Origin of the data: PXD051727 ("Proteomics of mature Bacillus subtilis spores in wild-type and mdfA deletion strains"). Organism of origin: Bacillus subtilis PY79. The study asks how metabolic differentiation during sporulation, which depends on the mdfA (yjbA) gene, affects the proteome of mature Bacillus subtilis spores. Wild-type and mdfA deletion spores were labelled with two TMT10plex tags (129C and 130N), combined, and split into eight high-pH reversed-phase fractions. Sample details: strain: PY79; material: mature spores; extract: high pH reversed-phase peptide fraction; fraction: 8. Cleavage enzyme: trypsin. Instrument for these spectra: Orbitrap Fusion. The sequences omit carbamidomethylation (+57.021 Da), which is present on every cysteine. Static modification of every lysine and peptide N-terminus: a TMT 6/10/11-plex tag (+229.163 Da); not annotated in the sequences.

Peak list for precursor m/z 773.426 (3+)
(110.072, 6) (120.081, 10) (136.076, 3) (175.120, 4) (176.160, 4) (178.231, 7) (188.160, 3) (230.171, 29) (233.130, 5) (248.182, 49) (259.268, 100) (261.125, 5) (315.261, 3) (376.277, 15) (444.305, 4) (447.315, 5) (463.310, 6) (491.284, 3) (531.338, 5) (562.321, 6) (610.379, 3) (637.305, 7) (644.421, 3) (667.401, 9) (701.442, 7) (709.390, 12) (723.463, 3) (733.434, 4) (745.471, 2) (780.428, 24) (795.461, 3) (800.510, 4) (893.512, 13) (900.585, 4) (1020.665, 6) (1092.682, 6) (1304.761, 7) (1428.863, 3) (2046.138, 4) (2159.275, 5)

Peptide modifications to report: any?
Negative.

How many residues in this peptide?
Residues: 16.

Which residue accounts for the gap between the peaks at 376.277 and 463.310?
Between the peaks lies a gap of 87.033, matching serine (S), for which the residue mass is 87.032.

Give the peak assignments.
376.277 [y1], 463.310 [y2], 610.379 [y3], 667.401 [y4], 795.461 [y5], 491.284 [b2], 562.321 [b3], 709.390 [b4], 780.428 [b5], 893.512 [b6], 120.081 [F immonium], 136.076 [Y immonium], 230.171 [whole tag]

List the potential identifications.
#1 NFAFAIPYLQEQGFSK [99%]

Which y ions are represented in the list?
y1, y2, y3, y4 and y5.

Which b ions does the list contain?
b2, b3, b4, b5 and b6.

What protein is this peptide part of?
Glycerol-3-phosphate transporter (glpT, P37948), residues 47 to 62.

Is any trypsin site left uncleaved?
The peptide contains none.